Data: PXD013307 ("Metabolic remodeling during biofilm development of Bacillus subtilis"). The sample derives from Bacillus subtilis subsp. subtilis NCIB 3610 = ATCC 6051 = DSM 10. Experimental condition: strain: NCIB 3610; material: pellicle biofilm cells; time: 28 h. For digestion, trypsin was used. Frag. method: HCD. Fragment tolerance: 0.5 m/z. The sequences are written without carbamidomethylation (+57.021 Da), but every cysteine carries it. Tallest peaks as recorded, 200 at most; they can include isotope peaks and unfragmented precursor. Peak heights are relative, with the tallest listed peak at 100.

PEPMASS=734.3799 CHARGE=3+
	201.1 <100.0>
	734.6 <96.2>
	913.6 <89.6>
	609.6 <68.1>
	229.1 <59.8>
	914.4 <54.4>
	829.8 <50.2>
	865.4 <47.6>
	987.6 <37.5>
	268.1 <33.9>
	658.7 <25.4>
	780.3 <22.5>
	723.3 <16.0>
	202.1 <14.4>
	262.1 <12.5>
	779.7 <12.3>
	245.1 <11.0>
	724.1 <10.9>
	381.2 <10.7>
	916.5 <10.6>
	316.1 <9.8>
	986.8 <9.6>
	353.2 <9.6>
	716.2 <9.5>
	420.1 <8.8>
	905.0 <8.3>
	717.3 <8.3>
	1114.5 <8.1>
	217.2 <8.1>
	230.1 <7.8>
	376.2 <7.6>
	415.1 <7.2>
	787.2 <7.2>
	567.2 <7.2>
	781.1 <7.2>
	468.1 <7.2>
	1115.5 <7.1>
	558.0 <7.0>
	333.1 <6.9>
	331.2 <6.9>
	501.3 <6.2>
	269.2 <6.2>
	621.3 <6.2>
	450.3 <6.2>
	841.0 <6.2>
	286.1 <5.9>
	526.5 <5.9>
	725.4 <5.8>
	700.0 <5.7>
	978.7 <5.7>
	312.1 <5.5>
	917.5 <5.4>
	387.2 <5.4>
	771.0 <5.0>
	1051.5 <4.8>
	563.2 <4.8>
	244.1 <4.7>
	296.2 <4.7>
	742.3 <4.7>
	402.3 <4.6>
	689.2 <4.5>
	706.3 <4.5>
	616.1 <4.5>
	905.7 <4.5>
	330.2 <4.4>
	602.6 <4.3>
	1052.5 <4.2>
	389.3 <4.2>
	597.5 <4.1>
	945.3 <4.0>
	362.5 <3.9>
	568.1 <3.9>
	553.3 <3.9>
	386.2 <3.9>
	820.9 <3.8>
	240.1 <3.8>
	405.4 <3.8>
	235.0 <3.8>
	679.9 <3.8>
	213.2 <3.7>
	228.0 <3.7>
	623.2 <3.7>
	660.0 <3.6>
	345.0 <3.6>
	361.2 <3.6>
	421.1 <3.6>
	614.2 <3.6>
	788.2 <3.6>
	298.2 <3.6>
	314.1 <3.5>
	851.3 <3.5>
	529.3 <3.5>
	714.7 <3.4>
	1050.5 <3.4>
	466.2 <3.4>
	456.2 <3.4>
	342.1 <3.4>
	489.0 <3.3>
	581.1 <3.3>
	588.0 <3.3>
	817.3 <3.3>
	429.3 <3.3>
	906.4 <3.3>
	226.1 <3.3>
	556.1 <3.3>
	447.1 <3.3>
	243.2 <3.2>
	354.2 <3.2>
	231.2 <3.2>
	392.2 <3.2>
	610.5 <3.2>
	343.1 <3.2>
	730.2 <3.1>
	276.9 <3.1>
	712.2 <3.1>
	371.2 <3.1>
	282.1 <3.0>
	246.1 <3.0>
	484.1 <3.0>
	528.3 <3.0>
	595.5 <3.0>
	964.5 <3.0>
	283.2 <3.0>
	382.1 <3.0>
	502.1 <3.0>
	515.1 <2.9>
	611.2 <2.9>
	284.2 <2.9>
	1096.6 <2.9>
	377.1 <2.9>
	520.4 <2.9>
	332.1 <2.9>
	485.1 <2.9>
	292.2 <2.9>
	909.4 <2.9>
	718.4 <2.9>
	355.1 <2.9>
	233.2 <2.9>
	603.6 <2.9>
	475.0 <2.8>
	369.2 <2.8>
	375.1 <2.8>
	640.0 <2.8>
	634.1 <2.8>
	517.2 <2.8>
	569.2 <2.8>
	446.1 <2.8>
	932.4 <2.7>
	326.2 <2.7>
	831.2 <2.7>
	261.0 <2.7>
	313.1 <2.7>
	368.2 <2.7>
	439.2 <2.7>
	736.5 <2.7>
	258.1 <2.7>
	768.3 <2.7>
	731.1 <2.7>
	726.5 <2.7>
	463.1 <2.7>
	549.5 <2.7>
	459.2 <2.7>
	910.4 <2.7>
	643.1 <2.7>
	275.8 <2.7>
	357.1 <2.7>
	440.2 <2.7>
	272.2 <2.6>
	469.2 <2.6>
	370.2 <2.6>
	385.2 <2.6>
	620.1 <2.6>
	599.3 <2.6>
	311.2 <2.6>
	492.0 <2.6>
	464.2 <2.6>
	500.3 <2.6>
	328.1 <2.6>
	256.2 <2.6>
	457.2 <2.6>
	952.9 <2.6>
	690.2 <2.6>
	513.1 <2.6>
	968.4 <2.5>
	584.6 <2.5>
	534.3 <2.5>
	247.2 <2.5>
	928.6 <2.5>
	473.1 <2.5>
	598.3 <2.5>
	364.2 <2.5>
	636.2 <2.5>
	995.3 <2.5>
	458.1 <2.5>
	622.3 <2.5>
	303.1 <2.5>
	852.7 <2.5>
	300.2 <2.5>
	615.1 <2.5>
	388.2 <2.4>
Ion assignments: no ion series assigned
Plausible peptides: none found
Precursor neutral mass: 2200.118 Da